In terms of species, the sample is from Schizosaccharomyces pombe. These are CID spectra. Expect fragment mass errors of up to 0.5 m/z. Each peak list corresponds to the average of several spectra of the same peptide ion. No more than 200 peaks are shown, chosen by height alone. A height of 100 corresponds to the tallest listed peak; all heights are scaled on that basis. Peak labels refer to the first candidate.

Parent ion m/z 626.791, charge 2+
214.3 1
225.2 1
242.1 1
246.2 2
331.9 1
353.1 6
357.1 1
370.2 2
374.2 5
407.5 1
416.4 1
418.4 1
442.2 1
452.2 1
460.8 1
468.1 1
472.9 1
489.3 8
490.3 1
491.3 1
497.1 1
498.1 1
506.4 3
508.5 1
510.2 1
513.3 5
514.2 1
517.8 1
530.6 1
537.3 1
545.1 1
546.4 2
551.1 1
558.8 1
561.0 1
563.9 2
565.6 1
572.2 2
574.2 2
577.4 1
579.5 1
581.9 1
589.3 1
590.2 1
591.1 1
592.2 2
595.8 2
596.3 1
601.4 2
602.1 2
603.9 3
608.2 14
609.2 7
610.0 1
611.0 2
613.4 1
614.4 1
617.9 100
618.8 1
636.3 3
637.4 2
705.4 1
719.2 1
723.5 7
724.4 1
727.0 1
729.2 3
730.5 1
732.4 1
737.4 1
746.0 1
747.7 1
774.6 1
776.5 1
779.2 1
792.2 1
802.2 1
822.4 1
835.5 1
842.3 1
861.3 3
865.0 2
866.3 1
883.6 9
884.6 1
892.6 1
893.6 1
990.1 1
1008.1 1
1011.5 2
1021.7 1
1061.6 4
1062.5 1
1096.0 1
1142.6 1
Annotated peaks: 353.1 is b3-NH3; 374.2 is y3; 489.3 is y4; 490.3 is y4 isotope; 506.4 is y8++; 513.3 is b4-NH3; 514.2 is b4-NH3 isotope; 617.9 is precursor-H2O++; 636.3 is y5; 723.5 is y6; 724.4 is y6 isotope; 861.3 is b7-H2O; 883.6 is y7; 884.6 is y7 isotope; 1011.5 is y8; 1061.6 is b9-NH3; 1062.5 is b9-NH3 isotope
ID: QLQC[Carbamidomethyl]SFDQAR - 99%
Molecular formula: C51H81N17O18S | Monoisotopic mass: 1251.5666 Da | Matched intensity: 62% | Bond coverage: 6 of 9 | Organism: Schizosaccharomyces pombe